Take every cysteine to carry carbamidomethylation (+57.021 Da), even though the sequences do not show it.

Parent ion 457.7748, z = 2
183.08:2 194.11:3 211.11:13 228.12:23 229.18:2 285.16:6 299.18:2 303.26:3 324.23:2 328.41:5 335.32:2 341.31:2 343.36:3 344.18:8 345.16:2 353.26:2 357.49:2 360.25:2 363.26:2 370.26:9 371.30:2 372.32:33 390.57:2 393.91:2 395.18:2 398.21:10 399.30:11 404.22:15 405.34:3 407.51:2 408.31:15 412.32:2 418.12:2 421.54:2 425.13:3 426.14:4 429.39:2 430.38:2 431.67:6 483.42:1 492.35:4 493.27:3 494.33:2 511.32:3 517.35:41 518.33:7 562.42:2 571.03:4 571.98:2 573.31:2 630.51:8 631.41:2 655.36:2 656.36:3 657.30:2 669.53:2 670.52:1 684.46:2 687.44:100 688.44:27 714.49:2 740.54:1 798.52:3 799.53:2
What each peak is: y2 +QR (303.26); y3 +T (404.22); y4 +L (517.35); y5 +I (630.51); y6 +G (687.44); y6++ (344.18); y7++ +Q (408.31); b2 +VQ (228.12); b4 +GI (398.21); b5 +L (511.32); y7-NH3 (798.52); y7-H2O++ (399.30); b2-NH3 (211.11); a4 (370.26); y3 isotope (405.34); y4 isotope (518.33); y5 isotope (631.41); y6 isotope (688.44); y7-NH3 isotope (799.53)
Shortlist: {"VQGILTQR": "99%"}
Mods: none
Calculated mass: 913.5345 Da
Matched intensity: 69%
Organism: Mesomycoplasma hyopneumoniae
Measured neutral mass: 913.535 Da
Order taken from the database: Q7-R8

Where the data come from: The study covers Mesomycoplasma hyopneumoniae 232 and Mycoplasma feriruminatoris. Recorded for this sample: strain: 232; material: cells; medium: Hayflick medium without glucose with 0.5% sodium pyruvate; time: 48 h growth. Proteolysis: trypsin. MS instrument: LTQ Orbitrap Velos | fragmentation: CID. Fragment m/z values are accurate only to about 0.5.